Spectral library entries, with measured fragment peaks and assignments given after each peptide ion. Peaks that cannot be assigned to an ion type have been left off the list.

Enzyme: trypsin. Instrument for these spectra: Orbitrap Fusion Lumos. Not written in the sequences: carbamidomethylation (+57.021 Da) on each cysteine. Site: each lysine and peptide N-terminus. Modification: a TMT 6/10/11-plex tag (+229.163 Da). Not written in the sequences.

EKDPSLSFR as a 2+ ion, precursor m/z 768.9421
<peaks>
158.0922: 2 y1-NH3;
175.1185: 12 y1;
185.0918: 2 int. PS;
230.1699: 18 intact tag;
305.1610: 1 y2-NH3;
322.1870: 2 y2;
331.2170: 3 a1;
359.2120: 4 b1;
385.2079: 3 int. PSLS;
392.1929: 2 y3-NH3;
409.2194: 2 y3;
499.2902: 2 b5-H2O(2+);
505.2798: 2 y4-NH3;
508.2938: 3 b5(2+);
564.8340: 3 b6(2+);
589.8413: 3 y8(2+);
599.3471: 2 b7-H2O(2+);
608.3532: 5 b7(2+);
688.3765: 4 y6-H2O;
688.4733: 2 a2;
706.3882: 100 y6;
716.4705: 4 b2;
759.9373: 2 p-H2O(2+);
760.4297: 6 p-NH3(2+);
821.4155: 2 y7;
831.4977: 57 b3;
1015.5785: 2 b5;
1128.6654: 2 b6;
1178.6641: 2 y8
</peaks>
How sure: confident, 99%

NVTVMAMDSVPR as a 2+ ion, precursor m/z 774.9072
<peaks>
104.0527: 6 M immonium;
112.0869: 6 R-NH3 immonium;
158.0923: 8 y1-NH3;
175.1185: 25 y1;
230.1698: 100 intact tag;
255.1446: 46 y2-NH3;
272.1712: 33 y2;
316.2182: 12 a1;
344.2127: 63 b1;
371.2390: 6 y3;
415.2859: 21 a2;
443.2812: 25 b2;
449.1508: 6 int. MAMD;
458.2718: 78 y4;
516.3337: 7 a3;
526.3174: 8 b3-H2O;
544.3286: 44 b3;
615.4014: 5 a4;
625.3866: 6 b4-H2O;
643.3971: 28 b4;
845.4695: 39 b6;
906.4155: 15 y8;
976.5146: 7 b7;
1091.5453: 15 b8;
1106.5317: 20 y10;
1160.5643: 9 b9-H2O
</peaks>
How sure: confident, 99%

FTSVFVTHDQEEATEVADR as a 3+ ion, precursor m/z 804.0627
<peaks>
110.0711: 59 H immonium;
120.0805: 30 F immonium;
158.0922: 6 y1-NH3;
175.1182: 66 y1;
201.1227: 6 int. VT;
230.1699: 44 intact tag;
239.1133: 13 int. TH;
253.0925: 19 int. HD;
259.0928: 7 int. EE;
344.1571: 8 y3-NH3;
354.1402: 16 int. THD;
361.1826: 12 y3;
377.2377: 25 b1;
460.2514: 20 y4;
478.2852: 9 b2;
510.1935: 9 int. HDQE;
547.3072: 12 b3-H2O;
565.3182: 52 b3;
589.2957: 8 y5;
636.3921: 22 a4;
646.3770: 13 b4-H2O;
664.3867: 100 b4;
690.3420: 10 y6;
750.8324: 7 y13(2+);
761.3792: 29 y7;
783.4606: 10 a5;
811.4550: 98 b5;
860.9247: 6 b13(2+);
872.4092: 8 y8-H2O;
890.4233: 23 y8;
910.5242: 35 b6;
993.5622: 10 b7-H2O;
1011.5717: 23 b7;
1019.4641: 26 y9;
1129.5065: 8 y10-H2O;
1130.5045: 20 y10-NH3;
1147.5209: 27 y10;
1262.5475: 43 y11;
1399.6061: 23 y12;
1500.6478: 12 y13;
1649.7921: 8 b12
</peaks>
How sure: confident, 99%